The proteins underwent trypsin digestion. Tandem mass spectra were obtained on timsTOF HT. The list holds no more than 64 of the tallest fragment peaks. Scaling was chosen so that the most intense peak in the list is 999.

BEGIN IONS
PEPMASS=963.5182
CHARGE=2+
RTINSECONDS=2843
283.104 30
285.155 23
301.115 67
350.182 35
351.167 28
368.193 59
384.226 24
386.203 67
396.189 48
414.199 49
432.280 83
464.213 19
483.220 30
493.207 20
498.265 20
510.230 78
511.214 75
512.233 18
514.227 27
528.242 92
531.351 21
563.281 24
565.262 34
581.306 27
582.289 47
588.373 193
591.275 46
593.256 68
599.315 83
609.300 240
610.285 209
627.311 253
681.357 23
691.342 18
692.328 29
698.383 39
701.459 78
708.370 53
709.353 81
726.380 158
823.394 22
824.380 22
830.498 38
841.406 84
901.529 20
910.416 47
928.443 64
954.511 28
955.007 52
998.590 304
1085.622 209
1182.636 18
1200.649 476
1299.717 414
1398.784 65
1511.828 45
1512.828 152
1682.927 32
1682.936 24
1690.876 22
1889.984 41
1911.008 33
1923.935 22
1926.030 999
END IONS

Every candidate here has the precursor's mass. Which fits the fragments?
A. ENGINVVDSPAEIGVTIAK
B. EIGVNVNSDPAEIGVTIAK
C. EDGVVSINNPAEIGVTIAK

The answer is A, ENGINVVDSPAEIGVTIAK.

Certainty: 99%
Fragment matches: [(283.104, "b3-H2O"), (285.155, "int(NGI)"), (301.115, "b3"), (384.226, "int(GINV)"), (386.203, "a4"), (396.189, "b4-H2O"), (414.199, "b4"), (432.280, "y4"), (510.230, "b5-H2O"), (511.214, "b5-NH3"), (528.242, "b5"), (531.351, "y5"), (588.373, "y6"), (599.315, "a6"), (609.300, "b6-H2O"), (610.285, "b6-NH3"), (627.311, "b6"), (698.383, "a7"), (701.459, "y7"), (708.370, "b7-H2O"), (709.353, "b7-NH3"), (726.380, "b7"), (823.394, "b8-H2O"), (824.380, "b8-NH3"), (830.498, "y8"), (841.406, "b8"), (901.529, "y9"), (928.443, "b9"), (954.511, "precursor-H2O^2"), (955.007, "precursor-NH3^2"), (998.590, "y10"), (1085.622, "y11"), (1182.636, "y12-H2O"), (1200.649, "y12"), (1299.717, "y13"), (1398.784, "y14"), (1512.828, "y15"), (1682.936, "y17"), (1690.876, "b17-H2O"), (1926.030, "precursor")]